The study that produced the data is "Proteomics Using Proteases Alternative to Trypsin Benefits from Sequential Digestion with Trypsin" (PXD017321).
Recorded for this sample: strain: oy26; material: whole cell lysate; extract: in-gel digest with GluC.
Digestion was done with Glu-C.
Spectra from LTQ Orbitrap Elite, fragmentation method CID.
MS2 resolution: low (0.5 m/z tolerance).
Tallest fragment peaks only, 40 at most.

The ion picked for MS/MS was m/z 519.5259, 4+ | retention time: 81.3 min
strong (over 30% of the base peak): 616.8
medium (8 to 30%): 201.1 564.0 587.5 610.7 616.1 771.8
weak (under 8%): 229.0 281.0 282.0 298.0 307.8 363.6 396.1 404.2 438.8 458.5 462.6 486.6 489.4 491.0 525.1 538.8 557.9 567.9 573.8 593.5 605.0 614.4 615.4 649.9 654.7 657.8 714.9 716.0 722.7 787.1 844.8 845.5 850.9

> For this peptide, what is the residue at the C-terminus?
Glutamate (E).

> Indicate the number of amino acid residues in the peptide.
A total of 18 residues.

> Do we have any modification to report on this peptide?
Modifications to report: none.

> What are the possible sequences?
DLSAFIDKHASFEPIKKE [99%]

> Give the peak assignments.
201.1 a2, 229.0 b2, 307.8 y5++, 564.0 y14+++, 587.5 y15+++, 610.7 y16-H2O+++ or y16-NH3+++, 614.4 y5, 615.4 y5 iso1, 616.8 y16+++, 714.9 y12++, 771.8 y13++

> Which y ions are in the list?
y5, y12, y13, y14, y15 and y16.

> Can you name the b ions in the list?
b2.

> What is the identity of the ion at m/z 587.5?
The signal at m/z 587.5 corresponds to y15+++, namely the last 15 residues (AFIDKHASFEPIKKE), charge 3+.

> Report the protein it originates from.
Putative protein disulfide-isomerase C1F5.02 (SPAC1F5.02, Q10057), residues 452 to 469.